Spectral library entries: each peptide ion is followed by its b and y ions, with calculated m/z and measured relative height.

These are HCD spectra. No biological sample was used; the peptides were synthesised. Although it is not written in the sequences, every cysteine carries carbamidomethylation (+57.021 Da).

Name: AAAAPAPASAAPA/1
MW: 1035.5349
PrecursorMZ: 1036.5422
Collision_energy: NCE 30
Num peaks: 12
214.119 50 b3
258.145 70 y3
285.156 50 b4
329.182 40 y4
382.208 80 b5
453.246 10 b6
550.298 90 b7
655.341 40 y8
708.367 320 b9
752.394 999 y9
779.405 330 b10
823.431 30 y10

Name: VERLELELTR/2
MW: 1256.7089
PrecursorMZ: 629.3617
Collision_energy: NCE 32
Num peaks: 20
175.119 659 y1
229.118 200 b2
276.167 90 y2
370.719 10 b6²⁺
385.219 250 b3
389.251 420 y3
435.240 60 b7²⁺
498.303 20 b4
515.306 999 y8²⁺
518.293 140 y4
542.306 50 b9²⁺
579.828 80 y9²⁺
627.346 300 b5
631.377 420 y5
740.430 140 b6
760.420 310 y6
869.473 719 b7
873.504 529 y7
982.557 300 b8
1083.604 210 b9

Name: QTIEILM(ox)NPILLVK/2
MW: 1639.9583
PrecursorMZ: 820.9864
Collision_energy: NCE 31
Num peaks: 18
147.113 509 y1
230.114 729 b2
246.181 589 y2
343.198 270 b3
359.265 509 y3
472.240 579 b4
472.349 470 y4
528.828 50 y9²⁺
585.324 350 b5
682.486 669 y6
796.529 559 y7
845.444 50 b7
943.565 639 y8
959.487 90 b8
1056.649 999 y9
1169.733 440 y10
1298.775 430 y11
1411.859 140 y12

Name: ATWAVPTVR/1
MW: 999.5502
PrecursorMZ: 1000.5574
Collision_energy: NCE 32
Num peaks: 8
175.119 638 y1
274.187 125 y2
359.171 402 b3
430.208 999 b4
472.288 583 y4
529.277 250 b5
571.356 125 y5
828.473 125 y7

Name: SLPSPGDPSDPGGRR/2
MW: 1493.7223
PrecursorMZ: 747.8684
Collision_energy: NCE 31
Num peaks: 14
175.119 110 y1
201.123 30 b2
298.176 20 b3
385.208 30 b4
421.217 519 y8²⁺
542.316 999 y5
555.768 80 y11²⁺
647.810 230 y13²⁺
654.309 90 b7
704.352 10 y14²⁺
841.427 330 y8
953.421 140 b10
1110.529 30 y11
1294.613 10 y13

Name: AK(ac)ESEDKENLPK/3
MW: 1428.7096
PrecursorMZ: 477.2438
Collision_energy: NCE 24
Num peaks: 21
147.113 30 y1
242.150 290 b2
244.166 160 y2
357.250 10 y3
364.719 50 y6²⁺
371.193 70 b3
422.232 150 y7²⁺
458.225 20 b4
486.753 20 y8²⁺
530.269 230 y9²⁺
537.241 40 b9²⁺
587.267 20 b5
593.783 10 b10²⁺
594.791 999 y10²⁺
600.335 90 y5
679.844 380 y11²⁺
702.294 20 b6
728.430 20 y6
843.457 20 y7
1059.532 10 y9
1073.475 30 b9

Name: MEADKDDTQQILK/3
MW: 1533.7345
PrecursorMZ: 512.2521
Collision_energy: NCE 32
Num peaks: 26
147.113 619 y1
260.197 599 y2
261.090 559 b2
332.127 30 b3
373.281 190 y3
403.155 20 b7²⁺
447.154 20 b4
453.679 10 b8²⁺
501.340 160 y4
517.708 30 b9²⁺
544.801 490 y9²⁺
581.738 50 b10²⁺
602.314 380 y10²⁺
629.398 80 y5
637.833 999 y11²⁺
690.276 10 b6
702.354 839 y12²⁺
730.446 220 y6
805.303 20 b7
845.473 240 y7
906.351 20 b8
960.500 549 y8
1034.410 20 b9
1088.595 70 y9
1162.468 30 b10
1203.622 40 y10

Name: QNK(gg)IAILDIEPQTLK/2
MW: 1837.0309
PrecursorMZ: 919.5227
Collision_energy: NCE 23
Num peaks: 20
147.113 40 y1
243.109 180 b2
361.245 60 y3
485.247 210 b3
586.356 569 y5
598.331 210 b4
669.368 140 b5
715.398 300 y6
782.452 240 b6
798.472 250 y13²⁺
828.483 250 y7
895.536 190 b7
943.509 549 y8
1010.563 90 b8
1056.594 999 y9
1123.647 60 b9
1169.678 490 y10
1240.715 989 y11
1252.690 150 b10
1353.799 220 y12

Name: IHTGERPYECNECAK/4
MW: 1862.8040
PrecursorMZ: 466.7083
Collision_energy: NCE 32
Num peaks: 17
147.113 360 y1
218.150 300 y2
251.150 999 b2
347.685 120 b6²⁺
352.198 120 b3
378.181 490 y3
396.212 120 b7²⁺
477.743 500 b8²⁺
496.217 30 b12³⁺
507.223 280 y4
542.265 380 b9²⁺
621.266 220 y5
622.280 140 b10²⁺
679.301 60 b11²⁺
694.363 40 b6
743.823 40 b12²⁺
781.297 50 y6

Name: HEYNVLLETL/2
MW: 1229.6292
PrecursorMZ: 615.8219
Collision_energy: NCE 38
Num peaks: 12
132.102 280 y1
233.150 400 y2
267.109 390 b2
322.145 30 b5²⁺
362.192 20 y3
378.687 20 b6²⁺
430.172 120 b3
544.215 509 b4
643.283 999 b5
756.367 539 b6
869.452 120 b7
998.494 30 b8

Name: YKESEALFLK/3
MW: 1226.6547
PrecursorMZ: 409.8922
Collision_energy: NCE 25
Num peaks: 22
147.113 340 y1
204.136 70 y3²⁺
254.624 10 b4²⁺
260.197 380 y2
260.678 150 y4²⁺
292.166 70 b2
296.197 30 y5²⁺
319.145 110 b5²⁺
354.664 100 b6²⁺
407.265 999 y3
421.208 60 b3
508.240 60 b4
520.349 589 y4
532.803 190 y9²⁺
591.386 420 y5
637.283 150 b5
708.320 290 b6
720.429 20 y6
807.461 20 y7
821.404 50 b7
936.504 10 y8
968.472 10 b8

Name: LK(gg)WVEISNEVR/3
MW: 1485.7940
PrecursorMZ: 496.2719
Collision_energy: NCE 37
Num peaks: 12
175.119 240 y1
274.187 320 y2
356.229 90 b2
403.230 130 y3
517.273 320 y4
542.309 150 b3
604.305 999 y5
641.377 130 b4
717.389 290 y6
770.420 170 b5
846.432 100 y7
945.500 20 y8

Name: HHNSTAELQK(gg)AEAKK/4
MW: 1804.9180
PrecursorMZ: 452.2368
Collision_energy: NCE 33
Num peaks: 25
138.066 80 b2²⁺
147.113 460 y1
195.088 380 b3²⁺
238.604 480 b4²⁺
275.125 999 b2
275.208 230 y2
289.128 120 b5²⁺
324.646 100 b6²⁺
346.245 390 y3
389.168 649 b3
394.735 100 y6²⁺
458.764 240 y7²⁺
475.287 360 y4
476.200 180 b4
515.306 629 y8²⁺
546.325 709 y5
577.248 150 b5
579.828 380 y9²⁺
615.346 569 y10²⁺
648.285 200 b6
665.870 130 y11²⁺
777.327 270 b7
788.462 529 y6
916.521 160 y7
1029.605 190 y8